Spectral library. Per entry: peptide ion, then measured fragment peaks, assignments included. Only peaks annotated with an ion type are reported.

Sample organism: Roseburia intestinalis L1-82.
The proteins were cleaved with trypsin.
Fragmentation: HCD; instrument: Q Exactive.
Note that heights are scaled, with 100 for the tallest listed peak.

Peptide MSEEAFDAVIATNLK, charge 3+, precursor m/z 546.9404
productMz:120.081 | h:81 | ann:immonium F
productMz:129.102 | h:27 | ann:y1-H2O
productMz:130.086 | h:8 | ann:y1-NH3
productMz:143.118 | h:12 | ann:int AV-CO
productMz:147.113 | h:13 | ann:y1
productMz:157.133 | h:10 | ann:int IA-CO
productMz:171.113 | h:12 | ann:int AV
productMz:185.128 | h:9 | ann:int IA
productMz:185.165 | h:20 | ann:int VI-CO
productMz:187.071 | h:8 | ann:int DA
productMz:191.118 | h:13 | ann:int AF-CO
productMz:200.139 | h:7 | ann:int NL-CO
productMz:201.087 | h:9 | ann:int EA
productMz:213.160 | h:10 | ann:int VI
productMz:216.098 | h:18 | ann:int TN
productMz:217.082 | h:13 | ann:int SE
productMz:219.080 | h:9 | ann:b2
productMz:219.113 | h:10 | ann:int AF
productMz:228.134 | h:7 | ann:int NL
productMz:260.196 | h:18 | ann:y2
productMz:263.102 | h:16 | ann:int FD
productMz:269.124 | h:10 | ann:int ATN-H2O
productMz:286.140 | h:8 | ann:int DAV
productMz:287.134 | h:19 | ann:int ATN
productMz:329.181 | h:7 | ann:int TNL
productMz:330.111 | h:7 | ann:b3-H2O
productMz:330.129 | h:8 | ann:int EEA
productMz:334.139 | h:14 | ann:int AFD
productMz:346.124 | h:16 | ann:int SEE
productMz:357.213 | h:11 | ann:y3-NH3
productMz:374.240 | h:19 | ann:y3
productMz:400.218 | h:16 | ann:int IATN
productMz:417.160 | h:11 | ann:int SEEA
productMz:475.287 | h:48 | ann:y4
productMz:477.164 | h:10 | ann:b4
productMz:528.314 | h:12 | ann:y5-H2O
productMz:659.408 | h:100 | ann:y6
productMz:695.269 | h:8 | ann:b6
productMz:758.476 | h:14 | ann:y7
productMz:810.297 | h:13 | ann:b7
productMz:881.334 | h:8 | ann:b8
Match probability: 99%

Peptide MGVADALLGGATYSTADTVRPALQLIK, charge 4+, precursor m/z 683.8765
productMz:189.069 | h:43 | ann:b2
productMz:201.123 | h:12 | ann:int TV
productMz:212.103 | h:9 | ann:int GAT-H2O
productMz:228.134 | h:24 | ann:int GVA
productMz:230.113 | h:12 | ann:int GAT
productMz:237.123 | h:58 | ann:int TY-CO
productMz:242.150 | h:12 | ann:int LQ
productMz:258.108 | h:32 | ann:int ADA
productMz:260.197 | h:37 | ann:y2
productMz:265.118 | h:15 | ann:int TY
productMz:287.134 | h:18 | ann:int GGAT
productMz:288.137 | h:36 | ann:b3
productMz:300.155 | h:20 | ann:int DAL
productMz:343.161 | h:14 | ann:int GVAD
productMz:357.176 | h:10 | ann:int VADA
productMz:359.174 | h:14 | ann:b4
productMz:371.193 | h:17 | ann:int ADAL
productMz:373.280 | h:17 | ann:y3
productMz:456.191 | h:15 | ann:b5-H2O
productMz:474.199 | h:17 | ann:b5
productMz:527.228 | h:15 | ann:b6-H2O
productMz:545.239 | h:27 | ann:b6
productMz:569.868 | h:18 | ann:y10^2
productMz:627.385 | h:9 | ann:y11^2
productMz:630.325 | h:16 | ann:a7
productMz:640.313 | h:11 | ann:b7-H2O
productMz:658.322 | h:56 | ann:b7
productMz:662.899 | h:17 | ann:y12^2
productMz:663.402 | h:18 | ann:y12^2 M+1
productMz:713.424 | h:34 | ann:y13^2
productMz:756.940 | h:100 | ann:y14^2
productMz:771.406 | h:11 | ann:b8
productMz:782.510 | h:11 | ann:y7
productMz:838.472 | h:57 | ann:y15^2
productMz:885.449 | h:14 | ann:b10
productMz:888.996 | h:38 | ann:y16^2
productMz:972.530 | h:27 | ann:y19-H2O^2
productMz:973.031 | h:37 | ann:y19-NH3^2
productMz:981.536 | h:48 | ann:y19^2
productMz:1029.574 | h:12 | ann:y20-NH3^2
productMz:1138.736 | h:14 | ann:y10
productMz:1324.793 | h:12 | ann:y12
productMz:1512.882 | h:15 | ann:y14
Match probability: 99%

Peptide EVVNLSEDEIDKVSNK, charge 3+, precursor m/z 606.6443
productMz:129.102 | h:24 | ann:y1-H2O
productMz:130.086 | h:6 | ann:y1-NH3
productMz:147.113 | h:11 | ann:y1
productMz:186.124 | h:5 | ann:int VN-CO
productMz:189.087 | h:11 | ann:int SE-CO
productMz:199.071 | h:3 | ann:int SE-H2O
productMz:200.139 | h:37 | ann:int NL-CO
productMz:201.123 | h:100 | ann:a2
productMz:211.108 | h:18 | ann:b2-H2O
productMz:214.118 | h:50 | ann:int VN
productMz:217.082 | h:14 | ann:int SE
productMz:228.134 | h:16 | ann:int NL
productMz:229.118 | h:39 | ann:b2
productMz:244.129 | h:8 | ann:y2-NH3
productMz:245.077 | h:10 | ann:int ED
productMz:261.155 | h:11 | ann:y2
productMz:310.176 | h:14 | ann:b3-H2O
productMz:327.202 | h:5 | ann:int VNL
productMz:332.108 | h:9 | ann:int SED
productMz:348.187 | h:29 | ann:y3
productMz:424.219 | h:7 | ann:b4-H2O
productMz:447.256 | h:12 | ann:y4
productMz:457.750 | h:4 | ann:y8-H2O^2
productMz:461.151 | h:8 | ann:int SEDE
productMz:524.269 | h:10 | ann:y9^2
productMz:537.302 | h:6 | ann:b5-H2O
productMz:575.351 | h:13 | ann:y5
productMz:579.784 | h:5 | ann:y10-H2O^2
productMz:588.791 | h:10 | ann:y10^2
productMz:623.302 | h:4 | ann:y11-H2O^2
productMz:632.306 | h:39 | ann:y11^2
productMz:673.353 | h:4 | ann:y6-NH3
productMz:679.843 | h:4 | ann:y12-H2O^2
productMz:688.848 | h:19 | ann:y12^2
productMz:690.378 | h:18 | ann:y6
productMz:737.358 | h:10 | ann:y13-NH3^2
productMz:745.870 | h:15 | ann:y13^2
productMz:795.403 | h:9 | ann:y14^2
productMz:803.462 | h:12 | ann:y7
productMz:932.504 | h:10 | ann:y8
productMz:1029.517 | h:4 | ann:y9-H2O
productMz:1047.531 | h:18 | ann:y9
productMz:1176.573 | h:9 | ann:y10
productMz:1263.606 | h:22 | ann:y11
Match probability: 99%

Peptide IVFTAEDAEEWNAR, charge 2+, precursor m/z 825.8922
productMz:120.081 | h:55 | ann:immonium F
productMz:145.097 | h:5 | ann:int TA-CO
productMz:158.092 | h:3 | ann:y1-NH3
productMz:159.091 | h:5 | ann:immonium W
productMz:173.092 | h:14 | ann:int TA
productMz:175.119 | h:19 | ann:y1
productMz:185.165 | h:100 | ann:a2
productMz:201.087 | h:8 | ann:int AE
productMz:213.160 | h:89 | ann:b2
productMz:219.149 | h:7 | ann:int VF-CO
productMz:221.128 | h:22 | ann:int FT-CO
productMz:231.113 | h:24 | ann:int FT-H2O
productMz:246.156 | h:11 | ann:y2
productMz:247.143 | h:6 | ann:int VF
productMz:249.123 | h:23 | ann:int FT
productMz:302.134 | h:6 | ann:int TAE
productMz:302.150 | h:21 | ann:int FTA-H2O
productMz:316.113 | h:7 | ann:int AED
productMz:320.159 | h:4 | ann:int FTA
productMz:330.181 | h:9 | ann:int VFT-H2O
productMz:343.172 | h:3 | ann:y3-NH3
productMz:348.192 | h:5 | ann:int VFT
productMz:360.198 | h:12 | ann:y3
productMz:360.228 | h:9 | ann:b3
productMz:417.161 | h:3 | ann:int TAED
productMz:443.264 | h:6 | ann:b4-H2O
productMz:449.202 | h:6 | ann:int FTAE
productMz:461.274 | h:4 | ann:b4
productMz:514.304 | h:5 | ann:b5-H2O
productMz:529.252 | h:4 | ann:y4-NH3
productMz:546.278 | h:30 | ann:y4
productMz:675.319 | h:28 | ann:y5
productMz:804.363 | h:25 | ann:y6
productMz:875.400 | h:48 | ann:y7
productMz:973.405 | h:3 | ann:y8-NH3
productMz:990.427 | h:47 | ann:y8
productMz:1101.454 | h:9 | ann:y9-H2O
productMz:1119.469 | h:54 | ann:y9
productMz:1190.507 | h:58 | ann:y10
productMz:1273.543 | h:4 | ann:y11-H2O
productMz:1291.555 | h:52 | ann:y11
productMz:1420.612 | h:7 | ann:y12-H2O
productMz:1438.624 | h:53 | ann:y12
Match probability: 99%

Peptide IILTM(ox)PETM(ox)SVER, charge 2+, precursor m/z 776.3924
productMz:175.119 | h:19 | ann:y1
productMz:187.144 | h:2 | ann:int LT-CO
productMz:197.128 | h:3 | ann:int LT-H2O
productMz:199.180 | h:62 | ann:a2
productMz:215.139 | h:8 | ann:int LT
productMz:227.175 | h:82 | ann:b2
productMz:231.080 | h:9 | ann:int TM(ox)-H2O
productMz:249.090 | h:16 | ann:int TM(ox)
productMz:310.213 | h:9 | ann:int ILT-H2O
productMz:328.223 | h:9 | ann:int ILT
productMz:340.260 | h:12 | ann:b3
productMz:344.164 | h:18 | ann:int LTM(ox)-H2O
productMz:362.175 | h:9 | ann:int LTM(ox)
productMz:423.297 | h:11 | ann:b4-H2O
productMz:441.307 | h:9 | ann:b4
productMz:473.717 | h:3 | ann:y8-H2O^2
productMz:475.258 | h:7 | ann:int ILTM(ox)
productMz:482.722 | h:16 | ann:y8^2
productMz:490.261 | h:4 | ann:y4
productMz:524.242 | h:13 | ann:y9-CH4SO^2
productMz:556.243 | h:10 | ann:y9^2
productMz:570.330 | h:2 | ann:b5-H2O
productMz:654.302 | h:3 | ann:y11-H2O^2
productMz:674.346 | h:3 | ann:y6-CH4SO
productMz:738.341 | h:7 | ann:y6
productMz:744.389 | h:4 | ann:p-CH4SO^2
productMz:900.442 | h:73 | ann:y8-CH4SO
productMz:946.427 | h:3 | ann:y8-H2O
productMz:964.440 | h:100 | ann:y8
productMz:1047.481 | h:16 | ann:y9-CH4SO
productMz:1111.475 | h:13 | ann:y9
productMz:1148.523 | h:23 | ann:y10-CH4SO
productMz:1212.526 | h:12 | ann:y10
productMz:1261.607 | h:9 | ann:y11-CH4SO
productMz:1325.604 | h:4 | ann:y11
Match probability: 99%

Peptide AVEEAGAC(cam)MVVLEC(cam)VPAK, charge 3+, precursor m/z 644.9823
productMz:133.043 | h:11 | ann:immonium C(cam)
productMz:141.102 | h:6 | ann:int PA-CO
productMz:143.118 | h:35 | ann:a2
productMz:147.113 | h:20 | ann:y1
productMz:169.097 | h:8 | ann:int PA
productMz:171.113 | h:23 | ann:b2
productMz:185.165 | h:13 | ann:int VL-CO
productMz:197.128 | h:7 | ann:int VP
productMz:201.123 | h:10 | ann:y2-NH3
productMz:213.160 | h:10 | ann:int VL
productMz:215.139 | h:10 | ann:int LE-CO
productMz:218.150 | h:11 | ann:y2
productMz:229.118 | h:6 | ann:int VE
productMz:232.111 | h:5 | ann:int C(cam)V-CO
productMz:241.082 | h:5 | ann:int EE-H2O
productMz:243.134 | h:7 | ann:int LE
productMz:259.092 | h:7 | ann:int EE
productMz:260.106 | h:5 | ann:int C(cam)V
productMz:289.096 | h:6 | ann:int GAC(cam)
productMz:290.080 | h:6 | ann:int EC(cam)
productMz:300.155 | h:7 | ann:b3
productMz:312.119 | h:7 | ann:int EEA-H2O
productMz:315.202 | h:100 | ann:y3
productMz:330.130 | h:8 | ann:int EEA
productMz:391.146 | h:5 | ann:int C(cam)MV
productMz:403.164 | h:10 | ann:int LEC(cam)
productMz:414.270 | h:9 | ann:y4
productMz:429.197 | h:5 | ann:b4
productMz:500.234 | h:4 | ann:b5
productMz:502.233 | h:6 | ann:int VLEC(cam)
productMz:557.256 | h:5 | ann:b6
productMz:574.302 | h:17 | ann:y5
productMz:628.293 | h:9 | ann:b7
productMz:703.343 | h:29 | ann:y6
productMz:788.324 | h:16 | ann:b8
productMz:816.428 | h:40 | ann:y7
productMz:915.496 | h:34 | ann:y8
productMz:919.361 | h:7 | ann:b9
productMz:1014.565 | h:7 | ann:y9
Match probability: 99%